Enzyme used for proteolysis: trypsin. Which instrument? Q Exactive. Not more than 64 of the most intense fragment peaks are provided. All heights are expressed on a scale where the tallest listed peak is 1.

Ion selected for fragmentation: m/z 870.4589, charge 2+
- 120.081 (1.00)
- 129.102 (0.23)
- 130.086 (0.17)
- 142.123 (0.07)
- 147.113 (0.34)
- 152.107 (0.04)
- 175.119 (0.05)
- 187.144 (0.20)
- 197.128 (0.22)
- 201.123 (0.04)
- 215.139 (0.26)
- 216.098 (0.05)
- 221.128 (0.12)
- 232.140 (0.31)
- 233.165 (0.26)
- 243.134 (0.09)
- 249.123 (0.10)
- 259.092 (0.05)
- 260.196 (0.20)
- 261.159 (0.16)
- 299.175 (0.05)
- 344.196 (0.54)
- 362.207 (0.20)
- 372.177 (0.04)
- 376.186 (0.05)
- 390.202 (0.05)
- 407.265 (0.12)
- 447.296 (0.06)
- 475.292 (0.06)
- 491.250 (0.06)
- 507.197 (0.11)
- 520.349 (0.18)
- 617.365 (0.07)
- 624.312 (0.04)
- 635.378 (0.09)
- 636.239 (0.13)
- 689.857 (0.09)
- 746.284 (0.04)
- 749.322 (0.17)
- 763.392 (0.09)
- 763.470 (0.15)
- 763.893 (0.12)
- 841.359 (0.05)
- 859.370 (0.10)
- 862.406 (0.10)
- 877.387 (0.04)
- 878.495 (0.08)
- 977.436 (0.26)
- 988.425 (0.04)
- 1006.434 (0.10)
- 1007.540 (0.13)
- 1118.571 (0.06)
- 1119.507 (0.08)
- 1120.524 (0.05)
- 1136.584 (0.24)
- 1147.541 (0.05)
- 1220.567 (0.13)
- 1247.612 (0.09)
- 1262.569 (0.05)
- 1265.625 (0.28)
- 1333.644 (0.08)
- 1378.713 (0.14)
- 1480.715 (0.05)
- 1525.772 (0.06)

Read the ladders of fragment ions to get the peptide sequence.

The precursor has m/z 870.4589 and charge 2+, which gives a neutral mass of 1738.903 Da.

With water plus a proton (19.018) as the starting point, the y ladder from the C-terminus reads:
y1 147.113: +128.095 = K
y2 260.196: +113.083 = L/I
y3 407.265: +147.069 = F
y4 520.349: +113.084 = L/I
y5 635.378: +115.029 = D
y6 763.470: +128.092 = K
y7 878.495: +115.025 = D
y8 1007.540: +129.045 = E
y9 1136.584: +129.044 = E
y10 1265.625: +129.041 = E
y11 1378.713: +113.088 = L/I
y12 1525.772: +147.059 = F
How far from the last y ion to MH+? 214.14 = perhaps L/I + T (order unknown)

b ions, from the N-terminus, starting at a proton (1.007):
b2 215.139: +214.132 = perhaps L/I + T (order unknown)
b3 362.207: +147.068 = F
b4 475.292: +113.085 = L/I
b 1220.567: +745.275 = a stretch that the mass alone does not identify
b 1333.644: +113.077 = L/I
b 1480.715: +147.071 = F
Last b ion to whole peptide (MH+, less water): 241.18 = perhaps K + L/I (order unknown)

Sequence with mass gaps: <214.132>FLEEEDKDLFLK. I and L are not distinguished.

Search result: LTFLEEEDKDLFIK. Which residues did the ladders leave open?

214.132: LT, 214.132 by calculation
Whole peptide: calculated 1738.903 Da, measured 1738.903.

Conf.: firm
Interpreted peaks: 120.081 is imm F, 129.102 is y1-H2O, 130.086 is y1-NH3, 147.113 is y1, 187.144 is a2, 197.128 is b2-H2O, 215.139 is b2, 221.128 is int TF-CO, 233.165 is int FL-CO, 243.134 is int LE, 249.123 is int TF, 259.092 is int EE, 260.196 is y2, 261.159 is int FL, 344.196 is b3-H2O, 362.207 is b3, 372.177 is int LEE, 376.186 is int DLF, 390.202 is int FLE, 407.265 is y3, 447.296 is a4, 475.292 is b4, 491.250 is int TFLE, 520.349 is y4, 617.365 is y5-H2O, 624.312 is y10-H2O^2+, 635.378 is y5, 689.857 is y11^2+, 763.392 is y12^2+, 763.470 is y6, 763.893 is y12^2+ 13C, 878.495 is y7, 1007.540 is y8, 1118.571 is y9-H2O, 1136.584 is y9, 1220.567 is b10, 1247.612 is y10-H2O, 1265.625 is y10, 1333.644 is b11, 1378.713 is y11, 1480.715 is b12, 1525.772 is y12